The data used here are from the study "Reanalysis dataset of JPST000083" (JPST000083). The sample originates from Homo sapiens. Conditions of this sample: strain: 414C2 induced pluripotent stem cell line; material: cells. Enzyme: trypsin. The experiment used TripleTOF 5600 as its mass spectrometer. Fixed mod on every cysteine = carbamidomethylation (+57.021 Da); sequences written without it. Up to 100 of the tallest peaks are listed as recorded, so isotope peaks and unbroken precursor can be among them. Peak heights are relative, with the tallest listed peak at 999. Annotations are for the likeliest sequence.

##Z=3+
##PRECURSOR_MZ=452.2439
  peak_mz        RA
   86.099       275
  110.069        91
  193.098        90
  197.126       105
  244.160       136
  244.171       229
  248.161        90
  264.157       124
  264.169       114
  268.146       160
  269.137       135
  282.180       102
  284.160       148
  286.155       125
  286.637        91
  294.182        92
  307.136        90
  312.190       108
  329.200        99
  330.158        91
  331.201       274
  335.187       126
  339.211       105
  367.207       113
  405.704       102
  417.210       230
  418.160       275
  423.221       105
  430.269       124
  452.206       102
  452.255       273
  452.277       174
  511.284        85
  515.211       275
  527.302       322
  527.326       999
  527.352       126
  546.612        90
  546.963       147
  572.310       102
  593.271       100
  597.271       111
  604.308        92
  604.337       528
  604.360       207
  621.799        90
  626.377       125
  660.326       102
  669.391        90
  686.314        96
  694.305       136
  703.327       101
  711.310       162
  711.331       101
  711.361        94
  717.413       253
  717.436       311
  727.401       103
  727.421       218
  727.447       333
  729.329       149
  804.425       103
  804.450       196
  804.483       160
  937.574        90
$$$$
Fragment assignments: 244.171: y2 | 331.201: y3 | 430.269: y4 | 527.326: y5 | 264.169: y5++ | 626.377: y6 | 727.447: y7 | 937.574: y9 | 418.160: b4 | 515.211: b5 | 729.329: b7 | 711.331: b7-H2O | 284.160: int. PVS | 86.099: L/I immonium
Proposed peptide: SSDQPLTVPVSPK
P(correct): 99%
Lower-ranked matches: none close
PTMs: none | Mass error: -3.0 ppm | Matched intensity: 33% | Cleavages seen: 8 of 12 | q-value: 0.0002 | Observed mass: 1353.710 Da | Residues the ladder does not order: S1-Q4, P12-K13